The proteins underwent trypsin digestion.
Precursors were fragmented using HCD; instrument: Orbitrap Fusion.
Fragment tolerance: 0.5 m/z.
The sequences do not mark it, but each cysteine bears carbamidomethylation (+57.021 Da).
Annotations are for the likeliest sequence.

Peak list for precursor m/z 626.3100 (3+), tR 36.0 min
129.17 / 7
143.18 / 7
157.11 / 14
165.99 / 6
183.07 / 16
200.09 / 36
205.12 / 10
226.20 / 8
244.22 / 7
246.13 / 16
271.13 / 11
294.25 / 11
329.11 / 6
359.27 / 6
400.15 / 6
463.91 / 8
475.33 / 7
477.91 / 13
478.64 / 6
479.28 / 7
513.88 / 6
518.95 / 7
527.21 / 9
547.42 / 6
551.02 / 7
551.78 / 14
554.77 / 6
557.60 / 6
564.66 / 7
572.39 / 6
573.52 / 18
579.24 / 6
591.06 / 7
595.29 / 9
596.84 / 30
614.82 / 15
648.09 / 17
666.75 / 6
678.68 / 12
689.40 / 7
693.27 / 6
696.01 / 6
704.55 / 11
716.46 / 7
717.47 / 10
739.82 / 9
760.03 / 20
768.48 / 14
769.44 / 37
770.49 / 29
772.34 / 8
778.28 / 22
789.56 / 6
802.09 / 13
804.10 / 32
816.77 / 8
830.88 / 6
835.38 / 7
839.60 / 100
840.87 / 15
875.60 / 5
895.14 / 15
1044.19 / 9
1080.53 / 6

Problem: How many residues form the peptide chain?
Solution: Residues: 18.

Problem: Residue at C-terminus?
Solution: Lysine (K).

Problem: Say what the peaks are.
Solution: 294.25 [y2]; 693.27 [y6]; 648.09 [y12(2+)]; 704.55 [y13(2+)]; 768.48 [y14(2+)]; 804.10 [y15(2+)]; 839.60 [y16(2+)]; 200.09 [b2]; 271.13 [b3]; 129.17 [y1-H2O]; 475.33 [y4-H2O]; 595.29 [y11-H2O(2+)]; 596.84 [y17-H2O(3+)]; 183.07 [b2-NH3 or y3(2+)]

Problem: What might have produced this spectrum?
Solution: AQAAQISGDRDAAEQAFK
Confidence: 99%